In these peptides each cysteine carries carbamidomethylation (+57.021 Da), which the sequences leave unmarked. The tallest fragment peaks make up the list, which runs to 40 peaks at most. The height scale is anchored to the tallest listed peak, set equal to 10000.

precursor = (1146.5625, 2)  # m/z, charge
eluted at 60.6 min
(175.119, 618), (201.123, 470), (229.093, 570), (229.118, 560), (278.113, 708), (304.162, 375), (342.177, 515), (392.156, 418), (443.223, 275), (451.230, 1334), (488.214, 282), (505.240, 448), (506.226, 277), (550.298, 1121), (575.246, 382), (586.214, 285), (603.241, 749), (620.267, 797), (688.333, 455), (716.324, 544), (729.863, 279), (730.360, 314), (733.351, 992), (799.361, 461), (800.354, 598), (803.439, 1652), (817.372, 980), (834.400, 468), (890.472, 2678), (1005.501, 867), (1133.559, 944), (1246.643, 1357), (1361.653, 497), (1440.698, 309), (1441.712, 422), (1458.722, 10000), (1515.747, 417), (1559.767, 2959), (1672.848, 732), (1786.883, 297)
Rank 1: DLYNNLTPDLQDSPGVVFER
ID confidence: confident
PTMs: none
Molecular formula: C101H154N26O35
Precursor error: +1.5 ppm
Explained intensity: 92%
Bonds covered: 14 of 19
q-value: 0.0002
Protein: Soluble lytic murein transglycosylase SdpA (sdpA, A0A0H3C7P1)
Measured neutral mass: 2291.110 Da
Cleavage: one end was not made by the enzyme
Identified fragments: y1+ (175.119), a2+ (201.123), int NN (229.093), b2+ (229.118), int YN (278.113), y2+ (304.162), int NNL (342.177), int YNN (392.156), int NNLT (443.223), y3+ (451.230), b4-H2O+ (488.214), int LYNN (505.240), b4+ (506.226), y4+ (550.298), b5-NH3+ (603.241), b5+ (620.267), b6-NH3+ (716.324), y13++ (729.863), y13++ M+1 (730.360), b6+ (733.351), y7+ (803.439), b7-NH3+ (817.372), b7+ (834.400), y8+ (890.472), y9+ (1005.501), y10+ (1133.559), y11+ (1246.643), y13-H2O+ (1440.698), y13-H2O+ M+1 (1441.712), y13+ (1458.722), y14+ (1559.767), y15+ (1672.848), y16+ (1786.883)

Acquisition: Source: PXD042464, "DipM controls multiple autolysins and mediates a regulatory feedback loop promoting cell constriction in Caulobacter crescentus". Organism of origin: Caulobacter vibrioides. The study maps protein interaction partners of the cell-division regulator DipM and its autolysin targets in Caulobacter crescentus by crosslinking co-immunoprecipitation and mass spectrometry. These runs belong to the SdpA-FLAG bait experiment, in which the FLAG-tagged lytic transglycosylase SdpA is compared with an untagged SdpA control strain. The sample: strain: NA1000 derivative; material: cells; extract: anti-FLAG co-immunoprecipitation after formaldehyde crosslinking. Proteins were proteolysed with trypsin. The instrument was Q Exactive Plus, and the fragmentation method was HCD.